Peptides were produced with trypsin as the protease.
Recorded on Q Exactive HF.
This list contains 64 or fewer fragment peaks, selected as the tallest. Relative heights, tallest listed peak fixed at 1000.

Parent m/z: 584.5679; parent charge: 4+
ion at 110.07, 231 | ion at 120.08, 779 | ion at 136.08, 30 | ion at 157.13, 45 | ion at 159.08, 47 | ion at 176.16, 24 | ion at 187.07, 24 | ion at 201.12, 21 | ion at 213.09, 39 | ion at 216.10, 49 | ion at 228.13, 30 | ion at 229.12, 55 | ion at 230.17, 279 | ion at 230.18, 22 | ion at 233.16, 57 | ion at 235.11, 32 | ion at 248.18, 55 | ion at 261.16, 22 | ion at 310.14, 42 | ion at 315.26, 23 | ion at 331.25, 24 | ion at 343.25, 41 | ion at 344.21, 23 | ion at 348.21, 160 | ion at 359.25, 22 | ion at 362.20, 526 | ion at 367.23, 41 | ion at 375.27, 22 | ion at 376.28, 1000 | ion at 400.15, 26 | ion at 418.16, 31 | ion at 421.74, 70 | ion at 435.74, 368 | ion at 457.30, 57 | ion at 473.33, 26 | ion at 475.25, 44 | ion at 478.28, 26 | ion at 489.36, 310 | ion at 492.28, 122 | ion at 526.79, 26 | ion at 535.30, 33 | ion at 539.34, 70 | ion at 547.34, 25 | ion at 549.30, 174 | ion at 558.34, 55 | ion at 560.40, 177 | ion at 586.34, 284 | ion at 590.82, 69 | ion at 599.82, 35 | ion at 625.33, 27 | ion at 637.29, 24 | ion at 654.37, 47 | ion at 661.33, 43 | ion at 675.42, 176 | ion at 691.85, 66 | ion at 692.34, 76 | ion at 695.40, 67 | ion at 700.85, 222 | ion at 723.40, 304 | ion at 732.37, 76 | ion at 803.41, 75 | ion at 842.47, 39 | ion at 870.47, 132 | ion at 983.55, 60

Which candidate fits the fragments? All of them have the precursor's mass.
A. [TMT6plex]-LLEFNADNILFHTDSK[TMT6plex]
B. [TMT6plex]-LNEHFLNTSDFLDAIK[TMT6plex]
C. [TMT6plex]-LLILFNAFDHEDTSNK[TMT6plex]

Choose B, [TMT6plex]-LNEHFLNTSDFLDAIK[TMT6plex].

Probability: 99%
Annotated peaks:
ion	m/z
y1	376.28
y2	489.36
y3	560.40
y4	675.42
b1	343.25
b2	457.30
b3	586.34
b4	723.40
b4++	362.20
b5	870.47
b5++	435.74
b6	983.55
b6++	492.28
b7++	549.30
b8++	599.82
b10++	700.85
y1-NH3	359.25
b8-H2O++	590.82
b10-H2O++	691.85
b10-NH3++	692.34
a1	315.26
a3	558.34
a4	695.40
a5	842.47
internal-DA-CO	159.08
internal-DA	187.07
internal-LD-CO	201.12
internal-NT	216.10
internal-LN	228.13
internal-LD	229.12
internal-FL-CO	233.16
internal-FL	261.16
internal-NTSD	418.16
imm(H)	110.07
imm(F)	120.08
whole tag	230.17
Another precursor seems to contribute: [TMT6plex]-NMWAAFPPDVGGNVDYK[TMT6plex] [z=4] - b2 475.25, y2 539.34, y3 654.37, b3 661.33, b4 732.37, b5 803.41